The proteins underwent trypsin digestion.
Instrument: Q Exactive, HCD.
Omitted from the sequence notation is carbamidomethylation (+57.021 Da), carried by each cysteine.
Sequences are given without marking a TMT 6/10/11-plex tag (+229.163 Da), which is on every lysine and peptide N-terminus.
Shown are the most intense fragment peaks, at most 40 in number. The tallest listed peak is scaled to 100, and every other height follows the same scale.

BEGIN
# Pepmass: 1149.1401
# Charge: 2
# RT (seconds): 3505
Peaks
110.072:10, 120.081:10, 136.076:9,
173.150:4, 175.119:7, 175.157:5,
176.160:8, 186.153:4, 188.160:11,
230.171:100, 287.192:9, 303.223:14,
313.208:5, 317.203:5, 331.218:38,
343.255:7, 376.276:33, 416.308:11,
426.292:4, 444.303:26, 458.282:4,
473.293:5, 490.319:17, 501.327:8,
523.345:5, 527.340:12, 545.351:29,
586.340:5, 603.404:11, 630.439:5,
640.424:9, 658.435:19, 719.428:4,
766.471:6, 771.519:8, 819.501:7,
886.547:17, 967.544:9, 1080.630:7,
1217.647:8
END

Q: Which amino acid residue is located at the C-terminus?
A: It is lysine (K).

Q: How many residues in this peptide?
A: Its length is 16 residues.

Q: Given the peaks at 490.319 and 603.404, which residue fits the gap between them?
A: Spacing 113.085 -> leucine or isoleucine (L/I), residue mass 113.084.

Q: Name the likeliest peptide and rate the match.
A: TITLLDESDISNYLNK
Certainty: 99%
Could also be: none

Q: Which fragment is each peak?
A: 376.276 = y1 | 490.319 = y2 | 603.404 = y3 | 766.471 = y4 | 967.544 = y6 | 1080.630 = y7 | 331.218 = b1 | 444.303 = b2 | 545.351 = b3 | 658.435 = b4 | 771.519 = b5 | 886.547 = b6 | 1217.647 = b9 | 473.293 = y2-NH3 | 426.292 = b2-H2O | 527.340 = b3-H2O | 640.424 = b4-H2O | 303.223 = a1 | 416.308 = a2 | 630.439 = a4 | 136.076 = imm Y | 230.171 = tag ion

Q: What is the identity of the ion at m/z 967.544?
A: Identity of m/z 967.544: y6 - the last 6 residues (SNYLNK), charge 1+.

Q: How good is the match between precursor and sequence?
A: Theoretical m/z = 1149.1357, thus error = +3.9 ppm.

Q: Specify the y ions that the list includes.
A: y1, y2, y3, y4, y6 and y7.